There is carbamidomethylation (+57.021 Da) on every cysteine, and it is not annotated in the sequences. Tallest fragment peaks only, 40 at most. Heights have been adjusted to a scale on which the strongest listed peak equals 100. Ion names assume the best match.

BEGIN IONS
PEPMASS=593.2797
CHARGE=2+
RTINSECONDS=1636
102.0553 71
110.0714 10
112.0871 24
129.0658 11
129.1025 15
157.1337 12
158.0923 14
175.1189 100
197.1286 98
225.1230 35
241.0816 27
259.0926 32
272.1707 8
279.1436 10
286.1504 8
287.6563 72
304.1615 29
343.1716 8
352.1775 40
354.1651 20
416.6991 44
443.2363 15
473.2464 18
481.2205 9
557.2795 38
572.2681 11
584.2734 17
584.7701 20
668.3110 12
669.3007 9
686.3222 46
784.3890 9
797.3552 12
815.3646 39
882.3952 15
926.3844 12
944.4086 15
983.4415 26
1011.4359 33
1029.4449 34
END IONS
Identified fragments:
175.1189,y1 +R
304.1615,y2 +E
287.6563,y4 2+ +NR
352.1775,y5 2+ +E
416.6991,y6 2+ +E
481.2205,y7 2+ +E
225.1230,b2 +(pyro)-QI
354.1651,b3 +E
882.3952,b7
1011.4359,b8 +E
158.0923,y1-NH3
286.1504,y2-H2O
443.2363,y3-NH3
557.2795,y4-NH3
279.1436,y4-NH3 2+
686.3222,y5-NH3
343.1716,y5-H2O 2+
815.3646,y6-NH3
944.4086,y7-NH3
197.1286,a2
983.4415,a8
584.2734,precursor-H2O 2+
584.7701,precursor-NH3 2+
241.0816,int(EE-H2O)
259.0926,int(EE)
102.0553,immonium E
112.0871,immonium R-NH3
Best hit: (pyro)-QIEEENRER
Match confidence: very high
Protein: Paired amphipathic helix protein Sin3a (SIN3A, Q96ST3)
Taxon: Homo sapiens
Observed mass: 1184.545 Da
Residues whose order the peaks leave open: Q1-I2, N6-R7

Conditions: Material from Homo sapiens was analysed. Experimental condition: strain: VCaP; material: prostate cancer cell line. Digestion: trypsin. Instrument = Q Exactive Plus; fragmentation = HCD.